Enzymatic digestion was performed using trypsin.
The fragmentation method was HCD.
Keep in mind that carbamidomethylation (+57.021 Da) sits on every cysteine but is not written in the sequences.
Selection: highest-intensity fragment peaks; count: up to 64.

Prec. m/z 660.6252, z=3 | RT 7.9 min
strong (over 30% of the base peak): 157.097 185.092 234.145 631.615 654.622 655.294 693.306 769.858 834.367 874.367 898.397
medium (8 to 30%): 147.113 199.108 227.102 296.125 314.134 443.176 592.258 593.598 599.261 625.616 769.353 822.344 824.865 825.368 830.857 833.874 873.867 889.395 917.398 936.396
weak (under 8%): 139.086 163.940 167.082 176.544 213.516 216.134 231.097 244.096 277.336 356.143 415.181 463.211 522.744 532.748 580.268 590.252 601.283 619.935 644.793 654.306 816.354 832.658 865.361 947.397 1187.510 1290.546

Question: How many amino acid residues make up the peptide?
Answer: Residues: 17.

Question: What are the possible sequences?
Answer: SPEETEKDKNETENDSK
P(correct): 90%

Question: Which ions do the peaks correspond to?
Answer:
- 147.113: y1 +K
- 234.145: y2 +S
- 463.211: y4 +ND
- 592.258: y5 +E
- 693.306: y6 +T
- 822.344: y7 +E
- 936.396: y8 +N
- 532.748: y9²⁺ +K
- 590.252: y10²⁺ +D
- 654.306: y11²⁺ +K
- 769.353: y13²⁺ +TE
- 833.874: y14²⁺ +E
- 898.397: y15²⁺ +E
- 599.261: y15³⁺
- 631.615: y16³⁺ +P
- 185.092: b2 +SP
- 314.134: b3 +E
- 443.176: b4 +E
- 522.744: b9²⁺
- 816.354: b14²⁺
- 873.867: b15²⁺ +D
- 216.134: y2-H2O
- 824.865: y14-H2O²⁺
- 825.368: y14-NH3²⁺
- 889.395: y15-H2O²⁺
- 167.082: b2-H2O
- 296.125: b3-H2O
- 865.361: b15-NH3²⁺
- 157.097: a2
- 415.181: a4
- 654.622: precursor-H2O³⁺
- 199.108: PE-CO internal
- 227.102: PE internal
- 231.097: ET internal
- 356.143: PEE internal
- 769.858: y13²⁺ 13C
- 874.367: b15²⁺ 13C